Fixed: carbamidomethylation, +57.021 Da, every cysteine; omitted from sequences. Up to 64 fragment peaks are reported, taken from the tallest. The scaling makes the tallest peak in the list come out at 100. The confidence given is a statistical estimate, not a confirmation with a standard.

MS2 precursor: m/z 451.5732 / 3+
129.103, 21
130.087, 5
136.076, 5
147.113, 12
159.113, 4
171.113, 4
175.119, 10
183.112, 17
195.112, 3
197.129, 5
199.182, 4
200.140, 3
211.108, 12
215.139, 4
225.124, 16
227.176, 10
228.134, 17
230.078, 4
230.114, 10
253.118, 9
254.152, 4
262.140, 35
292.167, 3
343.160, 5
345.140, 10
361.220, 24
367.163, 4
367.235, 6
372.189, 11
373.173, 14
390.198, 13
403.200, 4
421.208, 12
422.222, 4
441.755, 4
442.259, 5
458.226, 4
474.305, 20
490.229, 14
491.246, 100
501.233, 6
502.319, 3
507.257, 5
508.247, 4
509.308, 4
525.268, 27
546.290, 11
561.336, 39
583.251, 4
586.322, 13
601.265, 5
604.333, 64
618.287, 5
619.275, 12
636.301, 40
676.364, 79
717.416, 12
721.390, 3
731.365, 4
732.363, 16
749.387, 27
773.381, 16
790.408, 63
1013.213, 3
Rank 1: KYESQLLTQDK
How sure: 99%
Mods: none
Molecular formula: C59H97N15O21
Calculated monoisotopic mass: 1351.6983 Da
Error: -0.4 ppm
Backbone bonds with an ion: 9 of 10
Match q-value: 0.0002
Source protein: UPF0505 protein C16orf62 isoform X1 (LOC113506992, A0A7E5WZI7)
Location: 358-368
Taxon: Trichoplusia ni
Assignments:
y1-H2O	129.103
y1-NH3	130.087
imm Y	136.076
y1	147.113
int LT-H2O	197.129
int LL-CO	199.182
b3++	211.108
int LT	215.139
int LL	227.176
int TQ	230.114
y2	262.140
b2	292.167
int ESQ	345.140
y3-H2O	372.189
y3-NH3	373.173
y3	390.198
b3-H2O	403.200
b3	421.208
int ESQL	458.226
b4-H2O	490.229
y4	491.246
b4	508.247
b9++	546.290
y5-H2O	586.322
y5	604.333
b5-H2O	618.287
b5-NH3	619.275
b5	636.301
y6	717.416
a6	721.390
b6-H2O	731.365
b6-NH3	732.363
b6	749.387

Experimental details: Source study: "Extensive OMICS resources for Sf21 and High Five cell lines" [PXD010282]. Organisms in this study: Spodoptera frugiperda and Trichoplusia ni. Experimental condition: strain: High Five; material: cells; extract: tryptic peptides, high pH reversed-phase prefractionated; method: MaxQuant Andromeda peak list, HCD FTMS. The protease used was trypsin. Fragment m/z values are singly charged equivalents where a charge could be assigned, and as recorded otherwise.